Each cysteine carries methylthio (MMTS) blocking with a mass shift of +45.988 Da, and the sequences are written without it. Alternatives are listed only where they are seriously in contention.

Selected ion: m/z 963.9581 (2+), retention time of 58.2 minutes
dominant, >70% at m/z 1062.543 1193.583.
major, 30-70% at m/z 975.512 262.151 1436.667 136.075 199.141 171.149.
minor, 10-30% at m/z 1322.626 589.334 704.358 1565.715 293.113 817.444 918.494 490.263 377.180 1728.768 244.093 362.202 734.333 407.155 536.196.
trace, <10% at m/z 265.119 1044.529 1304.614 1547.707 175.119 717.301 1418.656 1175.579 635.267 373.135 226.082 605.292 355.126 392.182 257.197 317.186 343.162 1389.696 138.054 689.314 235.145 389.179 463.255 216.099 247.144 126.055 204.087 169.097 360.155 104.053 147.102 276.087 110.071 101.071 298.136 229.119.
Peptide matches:
1. VVYENEMSGTIDVLDSR (confident)
Molecular formula: C81H131N21O31S | Protein: Zona pellucida sperm-binding protein 4 (ZP4, A0AAD8G097) | Location: 279-295 | Residues whose order the peaks leave open: none
Ion assignments: y10 = 1062.543; y11 = 1193.583; y9 = 975.512; y2 = 262.151; y13 = 1436.667; Imm-Y = 136.075; b2 = 199.141; a2 = 171.149; y12 = 1322.626; y5 = 589.334; y6 = 704.358; y14 = 1565.715; internal YE = 293.113; y7 = 817.444; y8 = 918.494; y4 = 490.263; y3 = 377.180; y15 = 1728.768; internal EN = 244.093; b3 = 362.202; b6 = 734.333; internal YEN = 407.155; internal YENE = 536.196; internal YE-CO = 265.119; y10-H2O = 1044.529; y12-H2O = 1304.614; y14-H2O = 1547.707; y1 = 175.119; b6-NH3 = 717.301; y13-H2O = 1418.656; y11-H2O = 1175.579; internal ENE = 373.135; internal EN-H2O = 226.082; b5 = 605.292; internal ENE-H2O = 355.126; internal VYE = 392.182; internal EN-CO = 216.099; y3-NH3 = 360.155; Imm-M = 104.053; internal ID = 229.119

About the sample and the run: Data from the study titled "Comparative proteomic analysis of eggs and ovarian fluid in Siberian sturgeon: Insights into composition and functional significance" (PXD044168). The sample is from Acipenser baerii. The sample was digested using trypsin. Tandem mass spectra were obtained on Orbitrap Exploris 480.